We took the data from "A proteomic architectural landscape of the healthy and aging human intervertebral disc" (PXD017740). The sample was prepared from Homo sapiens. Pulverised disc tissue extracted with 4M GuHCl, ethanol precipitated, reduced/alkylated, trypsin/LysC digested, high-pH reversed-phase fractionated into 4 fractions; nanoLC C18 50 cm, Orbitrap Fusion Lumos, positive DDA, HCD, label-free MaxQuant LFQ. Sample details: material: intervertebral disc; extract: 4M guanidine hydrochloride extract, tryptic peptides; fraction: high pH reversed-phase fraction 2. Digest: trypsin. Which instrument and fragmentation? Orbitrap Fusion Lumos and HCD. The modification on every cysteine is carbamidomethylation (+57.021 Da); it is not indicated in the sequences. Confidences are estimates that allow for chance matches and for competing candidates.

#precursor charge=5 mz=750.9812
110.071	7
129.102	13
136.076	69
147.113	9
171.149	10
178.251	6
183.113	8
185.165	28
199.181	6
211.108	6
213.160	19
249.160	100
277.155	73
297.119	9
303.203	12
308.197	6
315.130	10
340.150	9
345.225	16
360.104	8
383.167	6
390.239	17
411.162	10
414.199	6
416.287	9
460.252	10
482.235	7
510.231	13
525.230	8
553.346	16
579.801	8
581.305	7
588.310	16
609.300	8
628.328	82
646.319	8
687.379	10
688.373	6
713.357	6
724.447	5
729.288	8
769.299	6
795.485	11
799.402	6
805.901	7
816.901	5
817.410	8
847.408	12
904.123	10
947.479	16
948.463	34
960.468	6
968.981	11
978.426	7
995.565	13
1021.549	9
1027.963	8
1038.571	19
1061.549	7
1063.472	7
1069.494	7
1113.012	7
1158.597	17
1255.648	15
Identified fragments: y1 147.11, y3 303.20, y4 416.29, y5 553.35, y6 724.45, y7 795.49, y9 1038.57, y18^2 968.98, y18^3 646.32, b2 277.16, b3 390.24, y1-H2O 129.10, y9-NH3 1021.55, y18-NH3^2 960.47, a2 249.16, internal IV-CO 185.17, internal IV 213.16, internal NEA-H2O 297.12, internal NEA 315.13, internal TDGH 411.16, internal AVNE 414.20, imm H 110.07, imm Y 136.08
Suggested sequence: YLIVVTDGHPLEGYKEPCGGLEDAVNEAK[Carbamyl]HLGVK (low, 40%)